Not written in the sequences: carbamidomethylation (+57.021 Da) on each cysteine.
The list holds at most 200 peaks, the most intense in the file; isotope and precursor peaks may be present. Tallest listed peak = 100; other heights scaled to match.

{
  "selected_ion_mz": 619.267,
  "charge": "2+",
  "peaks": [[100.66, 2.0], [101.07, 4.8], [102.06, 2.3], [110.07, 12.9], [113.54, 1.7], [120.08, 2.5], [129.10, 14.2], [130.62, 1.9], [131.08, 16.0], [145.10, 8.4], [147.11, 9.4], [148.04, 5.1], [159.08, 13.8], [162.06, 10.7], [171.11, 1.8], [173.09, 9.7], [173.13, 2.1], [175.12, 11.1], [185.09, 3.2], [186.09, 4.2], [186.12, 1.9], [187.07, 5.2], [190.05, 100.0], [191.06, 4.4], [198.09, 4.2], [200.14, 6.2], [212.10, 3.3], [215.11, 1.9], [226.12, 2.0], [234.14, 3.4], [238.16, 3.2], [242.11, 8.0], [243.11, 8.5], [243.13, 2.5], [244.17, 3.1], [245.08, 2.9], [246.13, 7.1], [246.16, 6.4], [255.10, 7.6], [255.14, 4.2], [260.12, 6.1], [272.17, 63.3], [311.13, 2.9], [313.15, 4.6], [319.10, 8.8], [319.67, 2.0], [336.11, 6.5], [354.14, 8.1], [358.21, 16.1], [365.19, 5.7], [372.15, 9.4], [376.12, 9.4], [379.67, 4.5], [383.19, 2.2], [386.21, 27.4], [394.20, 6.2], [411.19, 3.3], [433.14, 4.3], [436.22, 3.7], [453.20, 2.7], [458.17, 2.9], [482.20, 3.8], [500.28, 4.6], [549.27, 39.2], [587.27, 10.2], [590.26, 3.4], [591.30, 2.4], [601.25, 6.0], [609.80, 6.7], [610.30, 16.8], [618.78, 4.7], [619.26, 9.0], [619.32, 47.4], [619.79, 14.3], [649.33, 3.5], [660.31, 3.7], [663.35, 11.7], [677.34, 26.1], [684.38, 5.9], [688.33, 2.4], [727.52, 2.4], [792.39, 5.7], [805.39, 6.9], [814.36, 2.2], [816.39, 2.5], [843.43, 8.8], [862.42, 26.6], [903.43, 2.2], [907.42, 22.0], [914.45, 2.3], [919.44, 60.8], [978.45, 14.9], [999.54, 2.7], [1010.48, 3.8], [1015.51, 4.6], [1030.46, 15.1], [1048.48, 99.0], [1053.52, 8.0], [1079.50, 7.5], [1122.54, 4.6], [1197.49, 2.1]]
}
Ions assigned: 175.12 y1 +R; 272.17 y2 +P; 386.21 y3 +N; 549.27 y4 +Y; 677.34 y5 +Q; 805.39 y6 +Q; 862.42 y7 +G; 919.44 y8 +G; 1048.48 y9 +E; 190.05 b1 +[Acetyl]-M[Oxidation]; 319.10 b2 +E; 376.12 b3 +G; 433.14 b4 +G; 255.14 y2-NH3; 660.31 y5-NH3; 1030.46 y9-H2O; 255.10 b2-CH4SO; 162.06 a1; 587.27 precursor-CH4SO 2+; 619.26 precursor 2+; 159.08 EG-CO internal; 186.09 GQ internal; 187.07 EG internal; 212.10 NP internal; 243.11 GGQ internal; 372.15 EGGQ internal; 101.07 Imm-Q; 102.06 Imm-E; 191.06 b1 iso1
Proposed sequence: [Acetyl]-M[Oxidation]EGGQQYNPR, high
PTMs: acetylation on the N-terminus and oxidation on M1; Molecular formula: C50H76N16O19S; Theoretical neutral mass: 1236.5193 Da; Explained intensity: 57%; Backbone bonds with an ion: 9 of 9

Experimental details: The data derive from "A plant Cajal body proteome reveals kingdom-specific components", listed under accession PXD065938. In terms of species, the sample is from Nicotiana benthamiana. Experimental condition: material: leaf nuclear fractions and isolated Cajal bodies; extract: fluorescence-activated sorted nuclei and particles, crosslink reversed; method: label-free, Orbitrap Exploris 480, top20 HCD; pooled peak list. The proteins underwent trypsin digestion. The software merged each recognised isotope cluster into one peak at charge 1.